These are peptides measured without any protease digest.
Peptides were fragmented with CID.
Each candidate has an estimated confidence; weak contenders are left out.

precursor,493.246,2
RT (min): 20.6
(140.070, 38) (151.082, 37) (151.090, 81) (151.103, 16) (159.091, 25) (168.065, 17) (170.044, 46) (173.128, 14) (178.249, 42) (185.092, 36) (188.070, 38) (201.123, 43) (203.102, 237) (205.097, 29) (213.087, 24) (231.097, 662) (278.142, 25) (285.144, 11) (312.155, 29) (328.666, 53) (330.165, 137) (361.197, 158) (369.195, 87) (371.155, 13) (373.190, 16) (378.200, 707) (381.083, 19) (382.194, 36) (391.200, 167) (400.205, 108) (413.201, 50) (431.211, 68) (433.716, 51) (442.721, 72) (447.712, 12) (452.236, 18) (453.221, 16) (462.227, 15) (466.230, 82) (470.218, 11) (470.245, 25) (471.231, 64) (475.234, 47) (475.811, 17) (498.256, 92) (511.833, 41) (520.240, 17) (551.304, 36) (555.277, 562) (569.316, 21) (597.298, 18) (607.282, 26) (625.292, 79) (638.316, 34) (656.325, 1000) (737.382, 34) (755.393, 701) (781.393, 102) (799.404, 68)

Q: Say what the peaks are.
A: y1+ +W (205.097); y2+ +R (361.197); y3+ +H (498.256); y4+ +G (555.277); y4++ (278.142); y5+ +T (656.325); y5++ (328.666); y6+ +V (755.393); y6++ (378.200); y7++ +E (442.721); b2+ +TE (231.097); b3+ +V (330.165); b4+ +T (431.211); b6+ +GH (625.292); b7+ +R (781.393); b7++ (391.200); y5-H2O+ (638.316); y6-H2O+ (737.382); y6-H2O++ (369.195); y7-H2O++ (433.716); b2-H2O+ (213.087); b3-H2O+ (312.155); b4-H2O+ (413.201); b5-H2O+ (470.218); b6-H2O+ (607.282); b7-H2O++ (382.194); a2+ (203.102); a6+ (597.298); int(VT-CO) (173.128); int(VT) (201.123); int(TGHR) (452.236); immonium W (159.091)

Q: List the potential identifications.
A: TEVTGHRW (prob. 99%)